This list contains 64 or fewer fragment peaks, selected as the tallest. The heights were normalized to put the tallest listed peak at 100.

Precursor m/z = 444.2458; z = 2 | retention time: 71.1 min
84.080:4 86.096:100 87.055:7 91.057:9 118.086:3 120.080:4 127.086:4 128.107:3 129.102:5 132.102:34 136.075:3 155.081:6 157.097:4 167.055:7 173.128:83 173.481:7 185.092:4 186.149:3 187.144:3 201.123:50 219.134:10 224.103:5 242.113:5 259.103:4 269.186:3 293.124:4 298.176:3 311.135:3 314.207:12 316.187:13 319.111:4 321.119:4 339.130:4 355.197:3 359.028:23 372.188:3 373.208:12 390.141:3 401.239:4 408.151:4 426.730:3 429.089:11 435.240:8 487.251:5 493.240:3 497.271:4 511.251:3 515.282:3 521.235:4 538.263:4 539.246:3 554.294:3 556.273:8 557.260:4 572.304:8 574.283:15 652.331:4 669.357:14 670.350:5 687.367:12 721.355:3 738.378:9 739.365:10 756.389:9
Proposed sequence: SLISNGPSL (almost certain, 99%)
Modified residues: none | Theoretical neutral mass: 886.4760 Da | Precursor error: +1.2 ppm | Matched intensity: 77% | From protein: AT-rich interactive domain-containing protein 2 (ARID2, Q68CP9) | Location: 1320-1328 | Species: Homo sapiens | Precursor neutral mass: 886.477 Da | Residues the ladder does not order: S1-L2
Ions assigned:
86.096  L/I immonium
87.055  N immonium
127.086  internal-GP-CO
132.102  y1
155.081  internal-GP
157.097  internal-PS-CO
173.128  a2
185.092  internal-PS
201.123  b2
219.134  y2
224.103  internal-GPS-H2O
242.113  internal-GPS
259.103  internal-SNG
298.176  y3-H2O
314.207  b3
316.187  y3
355.197  y4-H2O
372.188  internal-ISNG
373.208  y4
401.239  b4
435.240  precursor-H2O++
487.251  y5
497.271  b5-H2O
515.282  b5
554.294  b6-H2O
556.273  y6-H2O
557.260  y6-NH3
572.304  b6
574.283  y6
652.331  b7-NH3
669.357  b7
687.367  y7
738.378  b8-H2O
739.365  b8-NH3
756.389  b8

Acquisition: The sample was taken from Homo sapiens. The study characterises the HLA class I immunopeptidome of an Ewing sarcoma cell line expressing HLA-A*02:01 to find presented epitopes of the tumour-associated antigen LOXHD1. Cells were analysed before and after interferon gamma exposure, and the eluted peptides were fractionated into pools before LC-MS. No digest: the peptides were measured without adding a protease. Spectra from Orbitrap Fusion, fragmentation method HCD.